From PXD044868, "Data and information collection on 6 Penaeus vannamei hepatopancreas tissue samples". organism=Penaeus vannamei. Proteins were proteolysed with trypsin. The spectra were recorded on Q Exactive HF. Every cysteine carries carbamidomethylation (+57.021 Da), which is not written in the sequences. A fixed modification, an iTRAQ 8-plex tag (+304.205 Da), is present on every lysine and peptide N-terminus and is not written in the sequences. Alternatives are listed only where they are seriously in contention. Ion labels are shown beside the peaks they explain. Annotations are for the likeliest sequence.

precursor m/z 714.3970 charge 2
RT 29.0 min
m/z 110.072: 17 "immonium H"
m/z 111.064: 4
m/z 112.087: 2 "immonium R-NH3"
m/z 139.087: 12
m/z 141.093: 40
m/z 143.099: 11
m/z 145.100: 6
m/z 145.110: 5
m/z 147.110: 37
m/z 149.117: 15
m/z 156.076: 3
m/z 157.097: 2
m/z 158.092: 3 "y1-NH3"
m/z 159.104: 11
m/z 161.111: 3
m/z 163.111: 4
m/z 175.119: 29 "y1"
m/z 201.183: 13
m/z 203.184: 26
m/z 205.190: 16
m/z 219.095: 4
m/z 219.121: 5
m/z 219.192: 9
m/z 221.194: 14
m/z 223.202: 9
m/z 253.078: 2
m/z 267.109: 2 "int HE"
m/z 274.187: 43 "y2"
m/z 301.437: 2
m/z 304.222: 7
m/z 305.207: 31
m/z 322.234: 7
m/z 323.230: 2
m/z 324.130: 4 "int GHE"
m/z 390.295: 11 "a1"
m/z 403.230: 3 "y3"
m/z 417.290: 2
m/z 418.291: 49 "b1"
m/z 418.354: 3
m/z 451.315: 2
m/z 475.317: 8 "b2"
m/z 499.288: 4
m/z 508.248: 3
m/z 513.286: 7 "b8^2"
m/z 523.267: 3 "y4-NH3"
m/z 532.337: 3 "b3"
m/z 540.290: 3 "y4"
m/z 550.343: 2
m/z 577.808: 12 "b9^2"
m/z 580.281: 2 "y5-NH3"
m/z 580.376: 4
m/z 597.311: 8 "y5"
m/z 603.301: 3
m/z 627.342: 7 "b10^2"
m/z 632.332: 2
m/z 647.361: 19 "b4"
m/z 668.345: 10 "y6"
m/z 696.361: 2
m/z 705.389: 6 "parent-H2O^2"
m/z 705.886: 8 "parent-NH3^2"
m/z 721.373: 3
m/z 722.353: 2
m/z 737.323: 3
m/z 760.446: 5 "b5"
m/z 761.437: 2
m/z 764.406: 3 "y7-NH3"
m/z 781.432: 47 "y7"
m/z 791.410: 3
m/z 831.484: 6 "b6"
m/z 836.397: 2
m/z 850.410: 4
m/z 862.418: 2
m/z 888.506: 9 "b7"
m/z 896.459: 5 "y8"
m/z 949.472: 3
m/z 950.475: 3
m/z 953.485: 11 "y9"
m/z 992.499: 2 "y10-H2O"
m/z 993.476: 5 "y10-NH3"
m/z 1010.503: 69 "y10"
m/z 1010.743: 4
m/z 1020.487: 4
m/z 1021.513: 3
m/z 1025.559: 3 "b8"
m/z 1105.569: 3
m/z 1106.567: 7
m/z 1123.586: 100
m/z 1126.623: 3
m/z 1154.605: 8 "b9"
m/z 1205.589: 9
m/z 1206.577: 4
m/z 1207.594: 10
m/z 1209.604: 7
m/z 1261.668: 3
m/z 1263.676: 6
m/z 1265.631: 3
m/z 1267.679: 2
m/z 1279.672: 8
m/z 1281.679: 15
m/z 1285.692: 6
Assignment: LGGDLAGHEVR - 0.99
Modified residues: only the fixed ones
Molecular formula: C54[13C]7H102N19[15N]O19
Bond coverage: 10 of 10
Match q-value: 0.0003
Protein: Uncharacterized protein (C7M84_002310, A0A3R7SWR6)